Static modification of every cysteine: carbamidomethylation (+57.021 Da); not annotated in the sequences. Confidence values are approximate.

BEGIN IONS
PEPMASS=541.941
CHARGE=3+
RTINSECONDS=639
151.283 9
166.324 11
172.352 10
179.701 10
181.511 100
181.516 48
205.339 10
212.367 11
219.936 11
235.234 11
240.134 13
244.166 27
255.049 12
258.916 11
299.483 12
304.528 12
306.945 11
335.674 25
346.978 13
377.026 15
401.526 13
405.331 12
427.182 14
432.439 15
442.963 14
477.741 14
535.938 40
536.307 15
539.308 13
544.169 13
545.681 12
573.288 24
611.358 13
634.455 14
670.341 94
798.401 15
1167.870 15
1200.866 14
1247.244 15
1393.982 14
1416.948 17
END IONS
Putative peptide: QKQQQGQQPAEEPK (90%)
Molecular formula: C67H110N22O25
Calculated monoisotopic mass: 1622.8012 Da
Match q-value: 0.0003
Source protein: tRNA (guanine(37)-N1)-methyltransferase (CHLRE_16g672041v5, A0A2K3CU03)
Location: 315-328
Precursor neutral mass: 1622.801 Da
Residues whose order the peaks leave open: Q1-Q7, A10-E12, P13-K14
Fragment ions: 240.13 b2-NH3 | 244.17 y2 | 335.67 y6++ | 427.18 internal PAEE | 477.74 b8++ | 535.94 precursor-H2O+++ | 573.29 y5 | 670.34 y6 | 798.40 y7

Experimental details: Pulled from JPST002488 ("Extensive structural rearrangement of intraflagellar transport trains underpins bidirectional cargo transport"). Material from Chlamydomonas reinhardtii was analysed. Experimental condition: strain: CC-4422 (dhc1b-3, mt+); genotype: dhc1b-3 temperature-sensitive dynein-2 heavy chain mutant; material: cilia; treatment: 34 °C for 10 hours, in situ DSSO cross-linking; medium: Tris-acetate-phosphate (TAP); extract: DSSO cross-linked peptides, size exclusion chromatography fraction; fraction: SEC B12. Enzyme: trypsin. Measurements were performed with Orbitrap Eclipse as the instrument.